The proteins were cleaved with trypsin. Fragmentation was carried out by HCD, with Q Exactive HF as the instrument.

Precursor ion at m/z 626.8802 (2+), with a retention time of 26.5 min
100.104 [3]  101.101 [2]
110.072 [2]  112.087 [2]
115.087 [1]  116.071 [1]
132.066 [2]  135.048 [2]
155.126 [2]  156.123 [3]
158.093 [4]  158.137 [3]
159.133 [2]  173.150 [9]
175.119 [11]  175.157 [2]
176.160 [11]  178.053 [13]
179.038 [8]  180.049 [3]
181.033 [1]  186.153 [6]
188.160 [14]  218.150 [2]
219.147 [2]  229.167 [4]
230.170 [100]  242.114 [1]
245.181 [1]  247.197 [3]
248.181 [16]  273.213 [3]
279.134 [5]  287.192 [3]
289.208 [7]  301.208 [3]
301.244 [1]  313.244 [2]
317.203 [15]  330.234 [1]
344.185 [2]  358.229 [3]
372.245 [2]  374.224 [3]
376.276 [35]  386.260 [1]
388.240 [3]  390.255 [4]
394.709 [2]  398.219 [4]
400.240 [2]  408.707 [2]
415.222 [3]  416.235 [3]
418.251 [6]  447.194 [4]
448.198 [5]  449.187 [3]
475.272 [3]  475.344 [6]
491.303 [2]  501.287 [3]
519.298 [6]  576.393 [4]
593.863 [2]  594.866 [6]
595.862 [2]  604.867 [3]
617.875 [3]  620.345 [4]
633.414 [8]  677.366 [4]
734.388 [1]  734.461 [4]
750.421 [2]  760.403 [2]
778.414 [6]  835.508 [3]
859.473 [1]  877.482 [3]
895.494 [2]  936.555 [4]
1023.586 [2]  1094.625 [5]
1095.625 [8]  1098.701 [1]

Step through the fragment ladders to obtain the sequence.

Taking the precursor at m/z 626.8802 with its charge of 2+, we get a neutral mass of 1251.746 Da.

Here is the y series, read from the C-terminus and starting from water plus a proton (19.018):
y1 376.276: +357.258 = K(+229.16)
y2 475.344: +99.068 = V
y3 576.393: +101.049 = T
y4 633.414: +57.021 = G
y5 734.461: +101.047 = T
y6 835.508: +101.047 = T
y7 936.555: +101.047 = T
The gap from the last y ion to the whole peptide (MH+) is 316.20, which corresponds to S with the terminal +229.16

b series | from N-terminus | start H+ (1.007):
b1 317.203: +316.196 = S with the terminal +229.16
b2 418.251: +101.048 = T
b3 519.298: +101.047 = T
b4 620.345: +101.047 = T
b5 677.366: +57.021 = G
b6 778.414: +101.048 = T
b7 877.482: +99.068 = V
From the final b ion to the whole peptide (MH+ minus water): 357.26 = K(+229.16)

The matched peptide reads [TMT6plex]-STTTGTVK[TMT6plex] and has a calculated mass of 1251.744 Da.

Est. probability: 99%
Interpreted peaks: tag ion at 230.170, a1 at 289.208, b1 at 317.203, y1 at 376.276, a2 at 390.255, b2-18 at 400.240, b2 at 418.251, y2 at 475.344, a3 at 491.303, b3-18 at 501.287, b3 at 519.298, y3 at 576.393, prec-18^2 at 617.875, b4 at 620.345, y4 at 633.414, b5 at 677.366, y5 at 734.461, a6 at 750.421, b6-18 at 760.403, b6 at 778.414, y6 at 835.508, b7-18 at 859.473, b7 at 877.482, y7 at 936.555